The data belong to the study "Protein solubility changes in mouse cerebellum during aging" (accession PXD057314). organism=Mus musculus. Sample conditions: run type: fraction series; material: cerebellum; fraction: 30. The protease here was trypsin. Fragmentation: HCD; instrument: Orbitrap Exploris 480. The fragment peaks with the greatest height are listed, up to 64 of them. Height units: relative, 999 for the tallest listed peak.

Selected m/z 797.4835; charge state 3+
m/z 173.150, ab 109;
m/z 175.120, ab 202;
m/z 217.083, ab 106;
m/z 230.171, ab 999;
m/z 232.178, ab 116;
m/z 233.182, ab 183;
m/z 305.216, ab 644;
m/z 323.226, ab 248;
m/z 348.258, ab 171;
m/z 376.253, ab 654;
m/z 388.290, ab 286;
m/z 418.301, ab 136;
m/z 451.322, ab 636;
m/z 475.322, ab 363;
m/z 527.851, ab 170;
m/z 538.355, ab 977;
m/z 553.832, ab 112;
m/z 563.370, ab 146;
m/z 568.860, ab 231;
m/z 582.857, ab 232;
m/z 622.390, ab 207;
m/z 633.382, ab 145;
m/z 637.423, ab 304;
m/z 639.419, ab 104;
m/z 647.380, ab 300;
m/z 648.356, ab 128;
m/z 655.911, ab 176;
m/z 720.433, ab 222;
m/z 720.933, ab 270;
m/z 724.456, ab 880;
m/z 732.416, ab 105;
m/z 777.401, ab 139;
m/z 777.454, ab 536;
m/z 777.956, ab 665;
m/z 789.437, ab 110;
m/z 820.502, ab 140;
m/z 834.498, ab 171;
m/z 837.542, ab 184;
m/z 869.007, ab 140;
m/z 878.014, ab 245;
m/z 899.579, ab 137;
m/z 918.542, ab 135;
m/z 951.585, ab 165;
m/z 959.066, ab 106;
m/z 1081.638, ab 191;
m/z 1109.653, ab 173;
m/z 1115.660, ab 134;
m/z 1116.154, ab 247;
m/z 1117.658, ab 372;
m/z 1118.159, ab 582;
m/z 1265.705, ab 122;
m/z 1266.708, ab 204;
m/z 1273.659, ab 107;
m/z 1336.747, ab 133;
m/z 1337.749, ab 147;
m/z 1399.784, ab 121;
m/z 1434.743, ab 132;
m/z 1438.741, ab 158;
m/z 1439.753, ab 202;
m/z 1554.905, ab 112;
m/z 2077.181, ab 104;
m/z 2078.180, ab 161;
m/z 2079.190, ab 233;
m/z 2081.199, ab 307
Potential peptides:
1) (+304.21)-AVFK(+304.21)AGQENISVSK(+304.21), probability 0.99
Calculated mass: 2389.4151 Da
Precursor mass error: +5.7 ppm
Protein match: Sodium/potassium-transporting ATPase subunit alpha-2 (Atp1a2, Q6PIE5)
Stretches of unproven order: G6-Q7
Matched peaks: 451.322 y1; 538.355 y2; 637.423 y3; 724.456 y4; 837.542 y5; 951.585 y6; 1265.705 y9; 1336.747 y10; 376.253 b1; 475.322 b2; 622.390 b3; 527.851 b4++; 563.370 b5++; 655.911 b7++; 720.433 b8++; 777.454 b9++; 869.007 b11-NH3++; 918.542 b12-NH3++; 348.258 a1; 305.216 tag ion; 720.933 b8++ iso1; 777.956 b9++ iso1; 1337.749 y10 iso1